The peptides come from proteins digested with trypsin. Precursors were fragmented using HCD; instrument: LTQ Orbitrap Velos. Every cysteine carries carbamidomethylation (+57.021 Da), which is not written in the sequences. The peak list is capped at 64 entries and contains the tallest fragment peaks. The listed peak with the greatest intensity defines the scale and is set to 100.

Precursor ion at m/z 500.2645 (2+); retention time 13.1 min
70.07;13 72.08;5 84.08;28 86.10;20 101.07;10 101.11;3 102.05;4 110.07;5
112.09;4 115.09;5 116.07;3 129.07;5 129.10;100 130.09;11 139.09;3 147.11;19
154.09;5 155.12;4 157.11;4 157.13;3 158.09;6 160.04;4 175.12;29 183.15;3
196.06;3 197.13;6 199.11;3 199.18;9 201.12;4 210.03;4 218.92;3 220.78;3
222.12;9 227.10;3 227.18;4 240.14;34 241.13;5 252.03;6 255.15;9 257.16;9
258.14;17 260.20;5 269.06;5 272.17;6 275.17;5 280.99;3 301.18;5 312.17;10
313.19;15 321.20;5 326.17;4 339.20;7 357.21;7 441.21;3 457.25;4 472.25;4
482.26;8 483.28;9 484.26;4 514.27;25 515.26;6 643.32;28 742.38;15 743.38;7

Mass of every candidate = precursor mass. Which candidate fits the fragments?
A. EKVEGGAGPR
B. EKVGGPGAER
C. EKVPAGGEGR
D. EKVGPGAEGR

A: EKVEGGAGPR.

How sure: very strong, 99%
Marked peaks: {"y1": 175.12, "y2": 272.17, "y5": 457.25, "y6": 514.27, "y7": 643.32, "y8": 742.38, "b2": 258.14, "b3": 357.21, "y1-H2O": 157.11, "y1-NH3": 158.09, "y2-NH3": 255.15, "y3-NH3": 312.17, "b2-H2O": 240.14, "b3-H2O": 339.20, "a1": 102.05, "immonium P": 70.07, "immonium V": 72.08, "immonium K-NH3": 84.08, "immonium K": 101.11, "immonium R-NH3": 112.09}